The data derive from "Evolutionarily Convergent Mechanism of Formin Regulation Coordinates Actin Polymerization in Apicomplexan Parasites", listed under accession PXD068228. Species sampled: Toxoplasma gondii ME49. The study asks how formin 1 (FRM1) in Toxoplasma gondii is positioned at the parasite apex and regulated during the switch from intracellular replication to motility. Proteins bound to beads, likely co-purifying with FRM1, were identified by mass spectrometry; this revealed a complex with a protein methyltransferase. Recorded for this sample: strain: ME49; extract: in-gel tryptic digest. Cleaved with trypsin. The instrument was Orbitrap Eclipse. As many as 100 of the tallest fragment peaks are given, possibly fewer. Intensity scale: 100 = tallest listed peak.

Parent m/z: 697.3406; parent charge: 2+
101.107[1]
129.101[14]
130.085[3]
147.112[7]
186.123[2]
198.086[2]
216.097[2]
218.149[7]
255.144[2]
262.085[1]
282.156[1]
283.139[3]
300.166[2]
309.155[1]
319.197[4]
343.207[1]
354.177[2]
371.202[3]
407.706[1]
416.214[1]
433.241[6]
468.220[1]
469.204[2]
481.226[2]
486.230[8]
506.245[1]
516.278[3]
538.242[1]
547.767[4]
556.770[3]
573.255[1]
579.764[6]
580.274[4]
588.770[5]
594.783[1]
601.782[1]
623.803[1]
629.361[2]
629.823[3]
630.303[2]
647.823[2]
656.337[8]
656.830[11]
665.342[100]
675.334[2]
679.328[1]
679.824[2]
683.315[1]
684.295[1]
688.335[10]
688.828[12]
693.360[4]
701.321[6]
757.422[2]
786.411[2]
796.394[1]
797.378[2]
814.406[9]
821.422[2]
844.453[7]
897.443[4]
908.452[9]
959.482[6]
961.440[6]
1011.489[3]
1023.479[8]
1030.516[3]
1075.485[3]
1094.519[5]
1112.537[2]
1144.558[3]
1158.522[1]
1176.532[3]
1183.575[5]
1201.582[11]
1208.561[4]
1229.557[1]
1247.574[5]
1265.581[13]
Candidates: {"KGNADSQLM(+15.99)NTAK": "99%"}
PTMs: oxidation on M9
Molecular formula: C55H96N18O22S
Theoretical neutral mass: 1392.6667 Da
Backbone bonds with an ion: 12 of 12
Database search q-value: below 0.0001
Organism: Toxoplasma gondii
Neutral mass: 1392.667 Da
Stretches of unproven order: none
Annotation:
101.107 a1
129.101 y1-H2O
130.085 y1-NH3
147.112 y1
186.123 b2
198.086 internal-SQ-H2O
216.097 internal-SQ
218.149 y2
262.085 internal-M(+15.99)N
282.156 b3-H2O
283.139 b3-NH3
300.166 b3
319.197 y3
343.207 a4
354.177 b4-NH3
371.202 b4
407.706 b8++
416.214 y4-NH3
433.241 y4
468.220 b5-H2O
469.204 b5-NH3
481.226 b9++
486.230 b5
516.278 y5-CH4SO
538.242 b10++
547.767 y10++
573.255 b6
579.764 b11-H2O++
580.274 y5
588.770 b11++
629.361 y6-CH4SO
665.342 parent-CH4SO++
683.315 b7-H2O
684.295 b7-NH3
688.335 parent-H2O++
688.828 parent-NH3++
693.360 y6
701.321 b7
757.422 y7-CH4SO
786.411 a8
796.394 b8-H2O
797.378 b8-NH3
814.406 b8
821.422 y7
844.453 y8-CH4SO
897.443 b9-CH4SO
908.452 y8
959.482 y9-CH4SO
961.440 b9
1011.489 b10-CH4SO
1023.479 y9
1030.516 y10-CH4SO
1075.485 b10
1094.519 y10
1112.537 b11-CH4SO
1144.558 y11-CH4SO
1158.522 b11-H2O
1176.532 b11
1183.575 b12-CH4SO
1201.582 y12-CH4SO
1208.561 y11
1229.557 b12-H2O
1247.574 b12
1265.581 y12